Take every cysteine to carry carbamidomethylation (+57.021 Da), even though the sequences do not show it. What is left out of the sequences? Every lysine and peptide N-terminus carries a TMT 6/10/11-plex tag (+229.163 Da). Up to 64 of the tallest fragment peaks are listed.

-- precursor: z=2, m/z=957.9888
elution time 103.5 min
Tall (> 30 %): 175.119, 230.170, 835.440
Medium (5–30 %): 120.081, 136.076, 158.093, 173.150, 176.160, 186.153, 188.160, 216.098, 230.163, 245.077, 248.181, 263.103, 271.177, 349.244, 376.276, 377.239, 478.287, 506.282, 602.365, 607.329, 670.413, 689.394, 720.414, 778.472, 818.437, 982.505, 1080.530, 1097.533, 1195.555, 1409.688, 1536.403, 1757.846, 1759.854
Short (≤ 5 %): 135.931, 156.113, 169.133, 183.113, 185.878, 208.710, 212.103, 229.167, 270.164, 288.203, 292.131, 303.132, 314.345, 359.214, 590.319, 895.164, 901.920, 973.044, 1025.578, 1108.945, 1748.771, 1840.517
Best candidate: FETIDFDESSGAVLR
Probability: 0.99
Could also be: none
Chemical formula: C82[13C]4H132N19[15N]O29; Precursor error: +3.0 ppm; Explained intensity: 71%; Residues the ladder does not order: S10-V13
Annotated peaks: imm. F (120.081) | y1-NH3 (158.093) | y1 (175.119) | int. SGA (216.098) | tag ion (230.170) | int. DE (245.077) | int. DF (263.103) | y2-NH3 (271.177) | y2 (288.203) | int. SSGA (303.132) | a1 (349.244) | b1 (377.239) | a2 (478.287) | b2 (506.282) | y6 (602.365) | b3 (607.329) | y7 (689.394) | b4 (720.414) | y8 (818.437) | b5 (835.440) | b6 (982.505) | y10 (1080.530) | b7 (1097.533) | y11 (1195.555) | y13 (1409.688)

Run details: The sample was sourced from Mus musculus. Sample conditions: material: spinal cord, Triton X-100 insoluble fraction; extract: 0.5% Triton X-100 insoluble fraction. Enzyme used for proteolysis: trypsin. The spectra were recorded on Orbitrap Fusion Lumos.